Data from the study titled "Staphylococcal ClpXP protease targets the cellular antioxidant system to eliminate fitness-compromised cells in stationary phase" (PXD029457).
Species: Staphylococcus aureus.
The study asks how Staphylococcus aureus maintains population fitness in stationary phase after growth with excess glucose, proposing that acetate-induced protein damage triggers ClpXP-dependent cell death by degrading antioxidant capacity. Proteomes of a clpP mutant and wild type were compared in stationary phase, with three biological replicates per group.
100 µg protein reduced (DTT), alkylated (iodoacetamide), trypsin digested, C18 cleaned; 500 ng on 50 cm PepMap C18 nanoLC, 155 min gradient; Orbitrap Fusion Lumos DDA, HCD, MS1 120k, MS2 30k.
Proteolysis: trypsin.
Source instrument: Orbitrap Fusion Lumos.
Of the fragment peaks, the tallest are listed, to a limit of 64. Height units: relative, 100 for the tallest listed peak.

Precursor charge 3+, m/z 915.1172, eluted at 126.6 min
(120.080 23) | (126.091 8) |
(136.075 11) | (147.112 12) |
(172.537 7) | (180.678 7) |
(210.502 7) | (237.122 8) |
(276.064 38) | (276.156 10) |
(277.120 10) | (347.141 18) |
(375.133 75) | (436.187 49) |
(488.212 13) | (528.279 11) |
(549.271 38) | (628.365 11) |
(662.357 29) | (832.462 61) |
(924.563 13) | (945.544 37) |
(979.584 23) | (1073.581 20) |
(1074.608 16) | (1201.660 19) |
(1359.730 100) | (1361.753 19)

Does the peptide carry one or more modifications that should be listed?
Yes, this peptide carries carbamidomethylation on C1, acetylation on K17 and carbamidomethylation on C20.

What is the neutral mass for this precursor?
First m/z − 1.00728, then × 3: 2742.330 Da.

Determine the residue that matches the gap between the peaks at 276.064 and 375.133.
Peak-to-peak difference 99.069; matches valine (V), residue mass 99.068.

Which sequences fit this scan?
C(cam)DVITYEFENISAQQLK(ac)LLC(cam)EK, 0.90

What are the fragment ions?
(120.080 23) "immonium F" | (126.091 8) "immonium K(ac)-NH3" |
(136.075 11) "immonium Y" | (147.112 12) "y1" |
(172.537 7) "unknown" | (180.678 7) "unknown" |
(210.502 7) "unknown" | (237.122 8) "unknown" |
(276.064 38) "b2" | (276.156 10) "y2" |
(277.120 10) "internal EF" | (347.141 18) "a3" |
(375.133 75) "b3" | (436.187 49) "y3" |
(488.212 13) "b4" | (528.279 11) "unknown" |
(549.271 38) "y4" | (628.365 11) "unknown" |
(662.357 29) "y5" | (832.462 61) "y6" |
(924.563 13) "unknown" | (945.544 37) "y7" |
(979.584 23) "unknown" | (1073.581 20) "unknown" |
(1074.608 16) "unknown" | (1201.660 19) "y9" |
(1359.730 100) "y11" | (1361.753 19) "unknown"

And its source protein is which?
N5-carboxyaminoimidazole ribonucleotide synthase (purK, Q99V32), residues 71 to 92.

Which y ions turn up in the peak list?
y1, y2, y3, y4, y5, y6, y7, y9 and y11.

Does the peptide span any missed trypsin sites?
Missed cleavages: none.